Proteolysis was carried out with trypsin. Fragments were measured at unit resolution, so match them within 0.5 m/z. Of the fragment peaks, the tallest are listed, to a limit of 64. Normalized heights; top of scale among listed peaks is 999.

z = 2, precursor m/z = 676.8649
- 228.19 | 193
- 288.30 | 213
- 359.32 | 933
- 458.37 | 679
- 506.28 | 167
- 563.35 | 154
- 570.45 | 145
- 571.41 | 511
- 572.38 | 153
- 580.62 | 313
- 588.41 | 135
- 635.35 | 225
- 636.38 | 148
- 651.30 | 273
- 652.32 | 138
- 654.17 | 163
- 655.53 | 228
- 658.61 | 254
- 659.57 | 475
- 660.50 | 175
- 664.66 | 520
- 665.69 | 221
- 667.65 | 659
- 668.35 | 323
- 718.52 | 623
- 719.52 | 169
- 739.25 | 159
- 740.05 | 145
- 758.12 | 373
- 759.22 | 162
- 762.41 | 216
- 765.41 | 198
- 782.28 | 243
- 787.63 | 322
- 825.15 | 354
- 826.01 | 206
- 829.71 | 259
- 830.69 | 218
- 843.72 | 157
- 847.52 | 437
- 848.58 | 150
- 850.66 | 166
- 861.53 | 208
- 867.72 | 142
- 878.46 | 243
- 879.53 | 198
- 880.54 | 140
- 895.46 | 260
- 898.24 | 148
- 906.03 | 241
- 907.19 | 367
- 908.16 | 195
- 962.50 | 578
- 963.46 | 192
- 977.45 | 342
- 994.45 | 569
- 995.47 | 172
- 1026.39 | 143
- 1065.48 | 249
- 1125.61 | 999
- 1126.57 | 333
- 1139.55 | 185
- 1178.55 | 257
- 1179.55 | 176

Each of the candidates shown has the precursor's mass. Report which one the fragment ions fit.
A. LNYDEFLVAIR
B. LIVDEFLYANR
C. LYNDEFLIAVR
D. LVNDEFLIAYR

Option A. b and y ions matched: 17 for A, 6 for B, 11 for C and 7 for D.

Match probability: 0.99
Ion assignments: 288.30: y2 | 359.32: y3 | 458.37: y4 | 571.41: y5 | 718.52: y6 | 847.52: y7 | 962.50: y8 | 1125.61: y9 | 563.35: y9++ | 228.19: b2 | 506.28: b4 | 635.35: b5 | 782.28: b6 | 895.46: b7 | 994.45: b8 | 1065.48: b9 | 1178.55: b10 | 765.41: b6-NH3 | 878.46: b7-NH3 | 977.45: b8-NH3 | 667.65: p-H2O++ | 572.38: y5 isotope | 719.52: y6 isotope | 848.58: y7 isotope | 963.46: y8 isotope | 995.47: b8 isotope | 1126.57: y9 isotope | 1179.55: b10 isotope